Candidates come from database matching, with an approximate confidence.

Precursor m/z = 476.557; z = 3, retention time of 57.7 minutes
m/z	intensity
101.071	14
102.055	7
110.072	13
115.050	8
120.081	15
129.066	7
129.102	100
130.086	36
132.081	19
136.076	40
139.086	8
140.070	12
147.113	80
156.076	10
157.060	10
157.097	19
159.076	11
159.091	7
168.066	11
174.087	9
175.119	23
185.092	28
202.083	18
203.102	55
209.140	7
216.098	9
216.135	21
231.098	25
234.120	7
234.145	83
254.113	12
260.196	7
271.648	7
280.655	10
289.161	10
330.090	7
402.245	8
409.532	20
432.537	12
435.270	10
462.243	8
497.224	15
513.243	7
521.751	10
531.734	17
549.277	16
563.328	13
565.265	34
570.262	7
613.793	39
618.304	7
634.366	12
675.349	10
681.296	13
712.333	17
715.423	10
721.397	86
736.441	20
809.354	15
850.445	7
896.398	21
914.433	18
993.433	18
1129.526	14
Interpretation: GGSPSQFDRFDSK
Probability: 99%
Modified residues: none
Chemical formula: C61H90N18O22
Calculated monoisotopic mass: 1426.6477 Da
Cleavages seen: 7 of 12
Ion assignments: 129.10 is y_1-H2O | 234.15 is y_2 | 147.11 is y_1 | 613.79 is y_10++ | 130.09 is y_1-NH3 | 565.27 is y_9++ | 216.14 is y_2-H2O | 409.53 is y_10+++ | 202.08 is b_3 | 914.43 is y_7 | 531.73 is b_10-NH3++ | 120.08 is immonium F | 101.07 is immonium Q | 1129.53 is y_9 | 521.75 is y_8++ | 174.09 is a_3 | 115.05 is b_2

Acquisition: The sample is from Mus musculus. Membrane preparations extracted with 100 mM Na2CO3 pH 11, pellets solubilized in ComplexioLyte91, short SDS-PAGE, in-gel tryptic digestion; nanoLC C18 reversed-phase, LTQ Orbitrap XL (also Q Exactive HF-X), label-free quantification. Sample conditions: genotype: wild type; material: spleen; extract: integral membrane fraction (carbonate-extracted); time: adult. Proteins were cut into peptides with trypsin.